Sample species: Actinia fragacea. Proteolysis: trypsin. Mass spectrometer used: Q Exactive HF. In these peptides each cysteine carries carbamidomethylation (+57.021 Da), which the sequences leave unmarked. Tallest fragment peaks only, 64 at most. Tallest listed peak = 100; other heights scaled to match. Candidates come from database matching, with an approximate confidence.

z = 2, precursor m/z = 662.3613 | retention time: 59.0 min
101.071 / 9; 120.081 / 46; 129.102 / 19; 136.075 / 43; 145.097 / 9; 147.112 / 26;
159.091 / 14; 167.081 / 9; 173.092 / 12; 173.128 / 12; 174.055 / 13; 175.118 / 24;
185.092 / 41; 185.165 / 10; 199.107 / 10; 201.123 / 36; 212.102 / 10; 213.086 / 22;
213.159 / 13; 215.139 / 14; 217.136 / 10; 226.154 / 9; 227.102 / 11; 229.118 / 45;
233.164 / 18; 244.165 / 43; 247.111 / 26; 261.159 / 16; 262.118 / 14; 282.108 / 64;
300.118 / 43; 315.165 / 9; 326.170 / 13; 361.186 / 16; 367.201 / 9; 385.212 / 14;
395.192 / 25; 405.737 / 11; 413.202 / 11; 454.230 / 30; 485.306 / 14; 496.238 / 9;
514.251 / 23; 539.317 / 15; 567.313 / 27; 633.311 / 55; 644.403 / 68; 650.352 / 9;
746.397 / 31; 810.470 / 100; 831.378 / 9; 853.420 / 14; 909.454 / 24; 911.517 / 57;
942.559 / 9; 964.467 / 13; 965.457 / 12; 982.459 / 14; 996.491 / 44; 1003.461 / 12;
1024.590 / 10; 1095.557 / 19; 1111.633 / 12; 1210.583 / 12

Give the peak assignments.
101.071 (Imm-Q), 129.102 (y1-H2O+), 147.112 (y1+), 185.092 (a2+), 213.086 (b2+), 226.154 (y2-H2O+), 244.165 (y2+), 282.108 (b3-H2O+), 300.118 (b3+), 326.170 (int. PLD), 395.192 (b4-H2O+), 405.737 (y7++), 413.202 (b4+), 454.230 (int. PLDQ), 485.306 (y4+), 496.238 (b5-H2O+), 514.251 (b5+), 567.313 (int. PLDQL), 810.470 (y7+), 911.517 (y8+), 1111.633 (y10+)

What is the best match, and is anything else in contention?
DPSLTPLDQLPK
Probability: 0.99

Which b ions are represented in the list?
b2, b3, b4 and b5.

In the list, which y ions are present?
y1, y2, y4, y7, y8 and y10.

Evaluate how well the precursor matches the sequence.
m/z (calc) = 662.3614; error = -0.1 ppm.